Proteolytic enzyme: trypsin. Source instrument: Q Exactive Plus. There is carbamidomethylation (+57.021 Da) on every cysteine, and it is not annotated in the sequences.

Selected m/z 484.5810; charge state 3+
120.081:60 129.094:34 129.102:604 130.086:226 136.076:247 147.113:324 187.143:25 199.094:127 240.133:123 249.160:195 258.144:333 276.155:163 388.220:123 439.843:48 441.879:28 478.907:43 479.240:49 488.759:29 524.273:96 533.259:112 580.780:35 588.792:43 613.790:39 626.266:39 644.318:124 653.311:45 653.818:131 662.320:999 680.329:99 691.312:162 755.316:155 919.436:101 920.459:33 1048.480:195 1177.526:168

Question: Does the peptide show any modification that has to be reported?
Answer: No.

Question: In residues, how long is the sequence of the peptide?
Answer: Residue count: 12.

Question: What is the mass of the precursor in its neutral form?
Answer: Mass (neutral) 1450.721 Da, computed as (m/z − 1.00728) × 3.

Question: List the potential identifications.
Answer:
#1 KPNRFEFGAEEK (0.99)

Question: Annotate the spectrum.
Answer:
y11²⁺	662.320
y1-H2O	129.102
y2-H2O	258.144
y1	147.113
y1-NH3	130.086
y2	276.155
y11-NH3²⁺	653.818
b11-H2O²⁺	644.318
y5	533.259
y6	680.329
b9²⁺	524.273
immonium F	120.081
parent-NH3³⁺ iso1	479.240
b11²⁺	653.311
parent-NH3³⁺	478.907
b10²⁺	588.792
y10²⁺	613.790
b8²⁺	488.759

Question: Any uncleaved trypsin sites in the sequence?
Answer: 1; cleavage was missed after R4.

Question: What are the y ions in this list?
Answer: y1, y2, y5, y6, y10 and y11.

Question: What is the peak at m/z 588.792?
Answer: You are looking at b10²⁺ at m/z 588.792, which corresponds to the first 10 residues (KPNRFEFGAE), charge 2+.

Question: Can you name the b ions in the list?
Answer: b8, b9, b10 and b11.